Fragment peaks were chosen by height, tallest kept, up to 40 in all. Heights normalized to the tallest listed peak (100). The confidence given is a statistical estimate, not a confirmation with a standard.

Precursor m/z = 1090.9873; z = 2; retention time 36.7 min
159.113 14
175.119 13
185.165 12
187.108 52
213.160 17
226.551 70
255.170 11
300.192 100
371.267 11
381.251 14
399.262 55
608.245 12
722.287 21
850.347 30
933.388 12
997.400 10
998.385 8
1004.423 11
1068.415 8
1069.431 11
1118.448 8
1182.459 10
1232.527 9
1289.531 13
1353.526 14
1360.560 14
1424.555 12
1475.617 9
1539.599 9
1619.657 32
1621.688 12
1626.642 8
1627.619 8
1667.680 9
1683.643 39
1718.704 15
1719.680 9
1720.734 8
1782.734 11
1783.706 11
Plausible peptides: {"SVLVVGSDAGNNAM[Oxidation]GANGC[Carbamidomethyl]TDR": "confident, 99%"}
Formula: C84H141N29O35S2
Calculated mass: 2179.9586 Da
Precursor mass error: +0.6 ppm
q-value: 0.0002
Protein: beta-glucosidase (FOMPIDRAFT_1131187, S8DS52)
Residues: 584-605
Precursor neutral mass: 2179.960 Da
Stretches of unproven order: S1-V2, G10-N11, G15-A16, G18-D21
Explained peaks:
- b3, 300.192
- b4, 399.262
- b2, 187.108
- y17, 1683.643
- y17-CH4SO, 1619.657
- y8, 850.347
- y6, 722.287
- int VL, 213.160
- y18-CH4SO, 1718.704
- y14-CH4SO, 1360.560
- a2, 159.113
- y13, 1353.526
- b4-H2O, 381.251
- y13-CH4SO, 1289.531
- y1, 175.119
- y14, 1424.555
- y5, 608.245
- y9-CH4SO, 933.388
- int VL-CO, 185.165
- y18, 1782.734
- a4, 371.267
- y10-CH4SO, 1004.423
- y9, 997.400
- y11, 1182.459
- y15, 1539.599
- y16, 1626.642
- y10, 1068.415

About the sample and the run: The analysed material came from Fomitopsis pinicola. The peptides come from proteins digested with trypsin. Instrument of acquisition: Orbitrap Exploris 480.